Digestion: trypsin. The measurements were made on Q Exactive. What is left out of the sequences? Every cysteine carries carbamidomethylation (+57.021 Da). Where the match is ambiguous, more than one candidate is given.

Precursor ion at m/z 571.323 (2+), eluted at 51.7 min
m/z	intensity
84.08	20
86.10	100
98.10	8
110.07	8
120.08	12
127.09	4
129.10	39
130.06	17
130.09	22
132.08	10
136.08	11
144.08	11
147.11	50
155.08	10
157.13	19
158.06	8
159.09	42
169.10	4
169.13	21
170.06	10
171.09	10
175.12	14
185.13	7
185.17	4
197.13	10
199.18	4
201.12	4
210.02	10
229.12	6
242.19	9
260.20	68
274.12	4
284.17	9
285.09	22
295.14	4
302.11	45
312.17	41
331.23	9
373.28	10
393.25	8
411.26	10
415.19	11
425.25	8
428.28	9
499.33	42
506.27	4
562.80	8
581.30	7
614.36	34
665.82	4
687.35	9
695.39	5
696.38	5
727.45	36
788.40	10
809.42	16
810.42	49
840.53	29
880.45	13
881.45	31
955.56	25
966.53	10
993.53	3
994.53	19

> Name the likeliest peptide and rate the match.
- WDIIDVRPK: 99%

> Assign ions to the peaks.
84.08 -> immonium K-NH3, 86.10 -> immonium L/I, 129.10 -> y1-H2O, 130.09 -> y1-NH3, 147.11 -> y1, 159.09 -> immonium W, 201.12 -> DI-CO internal, 229.12 -> DI internal, 274.12 -> a2, 302.11 -> b2, 415.19 -> b3, 499.33 -> y4, 562.80 -> parent-NH3++, 614.36 -> y5, 727.45 -> y6, 840.53 -> y7, 881.45 -> b7-NH3, 955.56 -> y8

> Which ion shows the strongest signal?
At m/z 86.10: immonium L/I, corresponding to the immonium ion of leucine or isoleucine.

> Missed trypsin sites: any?
Zero missed sites.

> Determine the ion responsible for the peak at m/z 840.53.
The m/z 840.53 peak is y7, meaning the last 7 residues (IIDVRPK), charge 1+.